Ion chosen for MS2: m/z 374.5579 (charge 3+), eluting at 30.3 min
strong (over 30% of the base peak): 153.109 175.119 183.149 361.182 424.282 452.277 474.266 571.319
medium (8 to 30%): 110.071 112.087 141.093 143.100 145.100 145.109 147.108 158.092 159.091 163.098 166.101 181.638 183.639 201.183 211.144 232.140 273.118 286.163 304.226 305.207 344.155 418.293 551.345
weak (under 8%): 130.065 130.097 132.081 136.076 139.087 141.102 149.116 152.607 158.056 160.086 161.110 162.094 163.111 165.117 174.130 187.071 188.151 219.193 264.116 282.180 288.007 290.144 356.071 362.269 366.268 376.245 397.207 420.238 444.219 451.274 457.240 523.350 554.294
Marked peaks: 112.09 immonium R-NH3, 158.09 y1-NH3+, 175.12 y1+, 183.15 int PL-CO, 187.07 int AD, 211.14 int PL, 273.12 y2-NH3+, 282.18 int PLA, 286.16 y5++, 290.14 y2+, 344.16 y3-NH3+, 361.18 y3+, 397.21 int PLAD, 424.28 a1+, 452.28 b1+, 457.24 y4-NH3+, 474.27 y4+, 523.35 a2+, 551.35 b2+, 554.29 y5-NH3+, 571.32 y5+
Candidate: (itraq8)-FVPLADR
Conf.: 0.99
Mods: an iTRAQ 8-plex tag on the N-terminus; Chemical formula: C45[13C]7H84N13[15N]O13; Error: -2.6 ppm; Intensity explained: 57%; Bonds covered: 6 of 6; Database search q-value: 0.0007; Precursor neutral mass: 1120.652 Da

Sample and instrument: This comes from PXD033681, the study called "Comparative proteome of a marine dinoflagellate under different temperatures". Taxon: Prorocentrum donghaiense. Trizol protein extraction, reduction/alkylation, trypsin digestion, C18 desalting, iTRAQ 8-plex labelling, high-pH reversed-phase fractionation, nano-LC-MS/MS on a Q Exactive. Digested with trypsin. Instrument: Q Exactive (fragmentation by HCD).